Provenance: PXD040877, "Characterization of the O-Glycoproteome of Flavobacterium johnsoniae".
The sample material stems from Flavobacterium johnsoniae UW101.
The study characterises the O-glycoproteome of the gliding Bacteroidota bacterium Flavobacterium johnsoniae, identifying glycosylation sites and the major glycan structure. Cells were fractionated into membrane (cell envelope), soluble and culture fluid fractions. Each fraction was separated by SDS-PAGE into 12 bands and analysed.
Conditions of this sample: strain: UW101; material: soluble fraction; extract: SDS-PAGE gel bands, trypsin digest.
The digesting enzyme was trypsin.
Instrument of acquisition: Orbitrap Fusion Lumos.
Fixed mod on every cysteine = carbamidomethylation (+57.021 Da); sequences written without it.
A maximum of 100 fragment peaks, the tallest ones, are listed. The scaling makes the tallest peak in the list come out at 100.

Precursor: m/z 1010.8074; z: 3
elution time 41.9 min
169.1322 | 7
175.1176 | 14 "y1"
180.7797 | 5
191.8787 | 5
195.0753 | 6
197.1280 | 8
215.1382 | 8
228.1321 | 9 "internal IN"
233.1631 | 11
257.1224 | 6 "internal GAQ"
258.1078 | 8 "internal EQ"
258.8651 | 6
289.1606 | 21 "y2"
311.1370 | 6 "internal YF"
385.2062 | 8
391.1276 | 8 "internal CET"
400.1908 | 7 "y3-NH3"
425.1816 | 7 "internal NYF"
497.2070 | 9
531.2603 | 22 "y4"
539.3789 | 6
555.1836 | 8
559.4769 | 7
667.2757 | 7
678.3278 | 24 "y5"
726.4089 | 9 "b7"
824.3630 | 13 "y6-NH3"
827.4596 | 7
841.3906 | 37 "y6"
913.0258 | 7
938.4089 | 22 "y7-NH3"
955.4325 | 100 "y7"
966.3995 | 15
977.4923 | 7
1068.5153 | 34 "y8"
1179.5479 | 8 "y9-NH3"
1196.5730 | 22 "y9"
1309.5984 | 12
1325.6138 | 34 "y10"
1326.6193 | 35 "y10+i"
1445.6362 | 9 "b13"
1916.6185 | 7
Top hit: IKDIGAQCETAEEFIEQINYFNQNR, probability 0.90
Mods: only the fixed ones
Share of listed intensity explained: 74%
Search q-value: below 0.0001
Species: Flavobacterium johnsoniae
Neutral mass: 3029.400 Da